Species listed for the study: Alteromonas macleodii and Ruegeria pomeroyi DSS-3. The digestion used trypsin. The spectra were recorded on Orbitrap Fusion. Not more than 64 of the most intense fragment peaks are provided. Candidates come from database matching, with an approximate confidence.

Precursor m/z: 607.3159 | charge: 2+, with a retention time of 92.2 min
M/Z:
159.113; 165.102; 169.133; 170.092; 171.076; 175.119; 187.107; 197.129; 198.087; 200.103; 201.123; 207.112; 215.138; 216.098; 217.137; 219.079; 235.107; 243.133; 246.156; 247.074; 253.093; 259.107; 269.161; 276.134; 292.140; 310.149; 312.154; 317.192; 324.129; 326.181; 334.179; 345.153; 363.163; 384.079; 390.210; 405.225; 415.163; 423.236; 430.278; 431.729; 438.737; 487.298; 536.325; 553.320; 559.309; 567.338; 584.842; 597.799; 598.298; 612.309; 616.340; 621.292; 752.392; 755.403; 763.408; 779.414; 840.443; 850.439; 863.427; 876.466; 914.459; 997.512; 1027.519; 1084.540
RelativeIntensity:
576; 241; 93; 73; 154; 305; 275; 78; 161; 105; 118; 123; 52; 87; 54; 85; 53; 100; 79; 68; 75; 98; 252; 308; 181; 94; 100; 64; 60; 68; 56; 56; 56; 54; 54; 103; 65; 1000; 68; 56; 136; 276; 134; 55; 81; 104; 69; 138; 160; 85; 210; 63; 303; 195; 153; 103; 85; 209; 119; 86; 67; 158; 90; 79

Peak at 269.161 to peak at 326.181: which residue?
A difference of 57.020 is observed; it matches glycine (G), residue mass 57.021.

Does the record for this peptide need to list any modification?
The answer is no.

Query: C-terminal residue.
L/I, leucine or isoleucine.

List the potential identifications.
1. SVFQSELPGHI | 99%

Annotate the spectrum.
a2 (159.113); b2 (187.107); y2 (269.161); internal-PGH (292.140); y3 (326.181); b3 (334.179); internal-FQS-H2O (345.153); internal-FQS (363.163); y4-H2O (405.225); y4 (423.236); y8-H2O 2+ (431.729); y5 (536.325); y7 (752.392); y8-NH3 (863.427); y9 (1027.519)

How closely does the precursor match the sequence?
Calculation gives m/z 607.3142, hence an error of +2.8 ppm.

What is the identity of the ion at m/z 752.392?
That peak, m/z 752.392, is y7: the last 7 residues (SELPGHI), charge 1+.

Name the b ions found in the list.
b2 and b3.

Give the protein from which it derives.
Hpt domain protein (SPO0021, Q5LWI0, Ruegeria pomeroyi), residues 107 to 117.